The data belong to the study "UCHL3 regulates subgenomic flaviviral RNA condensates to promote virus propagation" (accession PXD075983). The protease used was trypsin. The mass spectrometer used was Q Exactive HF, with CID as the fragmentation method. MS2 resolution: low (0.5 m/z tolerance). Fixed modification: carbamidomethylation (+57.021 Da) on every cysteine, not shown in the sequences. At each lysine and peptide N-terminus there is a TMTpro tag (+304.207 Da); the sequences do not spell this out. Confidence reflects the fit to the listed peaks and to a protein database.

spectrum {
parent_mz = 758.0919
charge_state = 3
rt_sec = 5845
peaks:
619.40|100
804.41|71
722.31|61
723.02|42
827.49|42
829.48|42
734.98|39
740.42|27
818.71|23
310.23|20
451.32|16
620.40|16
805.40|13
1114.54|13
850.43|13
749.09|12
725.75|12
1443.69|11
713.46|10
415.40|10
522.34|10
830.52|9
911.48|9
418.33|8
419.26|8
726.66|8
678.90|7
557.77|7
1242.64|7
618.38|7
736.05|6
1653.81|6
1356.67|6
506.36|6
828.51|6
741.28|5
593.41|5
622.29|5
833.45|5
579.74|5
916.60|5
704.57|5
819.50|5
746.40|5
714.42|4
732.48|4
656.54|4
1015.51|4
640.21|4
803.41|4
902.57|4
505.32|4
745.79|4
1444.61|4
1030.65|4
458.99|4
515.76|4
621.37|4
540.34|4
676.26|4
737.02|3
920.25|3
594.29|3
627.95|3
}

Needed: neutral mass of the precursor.
Subtract 1.00728 from the m/z and multiply the result by 3: 2271.254 Da.

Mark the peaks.
451.32 [y1 +K] | 522.34 [y2 +A] | 619.40 [y3 +P] | 310.23 [y3++] | 732.48 [y4 +I] | 829.48 [y5 +P] | 415.40 [y5++] | 916.60 [y6 +S] | 458.99 [y6++] | 1030.65 [y7 +N] | 515.76 [y7++] | 579.74 [y8++ +Q] | 734.98 [y11++ +PNV] | 920.25 [y14++ +CPI] | 594.29 [b2 +EC] | 804.41 [b4 +PI] | 1015.51 [b6 +PN] | 1114.54 [b7 +V] | 557.77 [b7++] | 1242.64 [b8 +Q] | 1356.67 [b9 +N] | 678.90 [b9++] | 1443.69 [b10 +S] | 722.31 [b10++] | 1653.81 [b12 +PI] | 827.49 [b12++] | 505.32 [y2-NH3] | 713.46 [b10-H2O++] | 818.71 [b12-H2O++] | 902.57 [b14-H2O++] | 620.40 [y3 isotope] | 805.40 [b4 isotope] | 830.52 [y5 isotope] | 1444.61 [b10 isotope]

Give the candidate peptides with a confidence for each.
  ECPIPNVQNSPIPAK	near certain, 99%